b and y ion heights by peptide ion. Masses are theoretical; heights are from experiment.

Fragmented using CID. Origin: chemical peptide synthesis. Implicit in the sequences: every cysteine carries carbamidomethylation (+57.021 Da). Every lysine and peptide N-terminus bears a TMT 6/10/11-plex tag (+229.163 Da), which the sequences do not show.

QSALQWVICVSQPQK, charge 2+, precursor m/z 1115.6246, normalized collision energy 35
358.229	6	b1
376.276	15	y1
445.261	10	b2
504.334	4	y2
516.298	17	b3
601.387	100	y3
629.382	23	b4
729.446	12	y4
757.441	56	b5
816.478	48	y5
915.546	27	y6
943.520	51	b6
1042.588	70	b7
1075.577	62	y7
1155.672	44	b8
1188.661	54	y8
1287.729	38	y9
1315.703	21	b9
1414.771	24	b10
1473.809	29	y10
1501.803	12	b11
1601.867	13	y11
1629.862	19	b12
1714.951	6	y12
1785.988	3	y13
1854.973	4	b14
1873.020	5	y14

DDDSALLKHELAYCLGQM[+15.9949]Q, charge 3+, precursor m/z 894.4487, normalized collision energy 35
294.112	4	y2
345.197	5	b1
422.170	1	y3
460.224	6	b2
479.192	3	y4
575.251	21	b3
592.276	4	y5
658.877	22	b8(2+)
662.283	3	b4
727.406	21	b9(2+)
752.307	9	y6
791.927	48	b10(2+)
846.404	100	b6
848.470	47	b11(2+)
861.929	5	y12(2+)
883.988	23	b12(2+)
915.370	6	y7
959.488	4	b7
965.520	60	b13(2+)
986.407	4	y8
1045.535	22	b14(2+)
1054.047	10	y16(2+)
1099.491	3	y9
1102.077	53	b15(2+)
1111.561	4	y17(2+)
1130.588	23	b16(2+)
1169.074	6	y18(2+)
1194.617	35	b17(2+)
1365.593	3	y11

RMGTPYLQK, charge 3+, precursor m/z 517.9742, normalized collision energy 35
193.639	4	b1(2+)
252.671	4	y2(2+)
287.670	2	b3(2+)
309.213	4	y3(2+)
338.194	8	b4(2+)
376.276	80	y1
386.271	12	b1
390.744	4	y4(2+)
439.271	43	y5(2+)
468.252	78	b6(2+)
489.795	14	y6(2+)
504.334	100	y2
524.794	14	b7(2+)
574.333	8	b3
588.823	41	b8(2+)
617.418	49	y3
675.381	27	b4
780.482	10	y4
877.534	14	y5
935.497	12	b6
1048.581	4	b7

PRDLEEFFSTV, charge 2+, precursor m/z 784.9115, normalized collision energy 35
306.166	2	y3
420.742	11	b5(2+)
453.234	2	y4
483.324	2	b2
485.264	25	b6(2+)
558.798	30	b7(2+)
598.351	72	b3
600.303	7	y5
621.804	3	y10(2+)
632.332	100	b8(2+)
675.848	90	b9(2+)
711.435	13	b4
726.372	86	b10(2+)
729.345	6	y6
840.478	15	b5
969.520	22	b6
971.472	10	y8
1116.589	25	b7
1263.657	22	b8
1350.689	9	b9

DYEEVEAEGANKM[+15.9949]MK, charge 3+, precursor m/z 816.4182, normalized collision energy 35
766.346	100	b4
897.452	50	b12(2+)
994.457	100	b6
1194.536	50	b8

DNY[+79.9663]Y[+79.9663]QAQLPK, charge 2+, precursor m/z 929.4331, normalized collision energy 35
345.197	8	b1
376.276	13	y1
459.240	3	b2
473.328	100	y2
586.413	23	y3
702.270	3	b3
714.471	6	y4
785.508	8	y5
913.567	4	y6
945.299	3	b4
1073.358	8	b5
1144.395	12	b6
1156.596	3	y7
1272.454	32	b7
1385.538	67	b8
1399.626	3	y8
1482.590	2	b9
1513.669	7	y9

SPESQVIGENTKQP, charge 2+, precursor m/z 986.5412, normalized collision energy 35
317.202	3	b1
543.298	6	b3
601.387	3	y3
630.330	2	b4
702.435	3	y4
758.388	11	b5
816.478	7	y5
828.444	4	y13(2+)
857.457	15	b6
864.980	29	b12(2+)
929.010	100	b13(2+)
945.520	3	y6
970.541	11	b7
1002.542	15	y7
1027.562	2	b8
1115.626	10	y8
1156.605	6	b9
1214.694	4	y9
1270.648	2	b10
1342.753	1	y10
1371.695	2	b11
1429.785	4	y11
1655.880	7	y13

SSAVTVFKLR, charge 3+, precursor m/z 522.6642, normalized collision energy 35
175.119	27	y1
288.203	7	y2
317.202	4	b1
323.234	7	y3(2+)
396.768	15	y4(2+)
404.234	9	b2
446.303	22	y5(2+)
475.271	30	b3
496.826	6	y6(2+)
546.361	7	y7(2+)
574.340	36	b4
581.879	21	y8(2+)
625.395	20	y9(2+)
639.895	100	b8(2+)
645.461	23	y3
675.387	29	b5
696.437	54	b9(2+)
774.456	14	b6
792.529	14	y4
891.598	4	y5
921.524	3	b7
992.645	8	y6
1091.714	2	y7
1162.751	1	y8

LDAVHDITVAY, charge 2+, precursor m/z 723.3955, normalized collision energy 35
253.118	1	y2
343.254	2	b1
383.226	2	b5(2+)
440.740	16	b6(2+)
453.234	1	y4
458.281	2	b2
497.282	27	b7(2+)
529.318	1	b3
547.806	31	b8(2+)
597.340	20	b9(2+)
628.387	4	b4
632.859	100	b10(2+)
765.446	3	b5
818.404	2	y7
880.473	3	b6
993.557	6	b7
1094.604	2	b8
1103.537	2	y10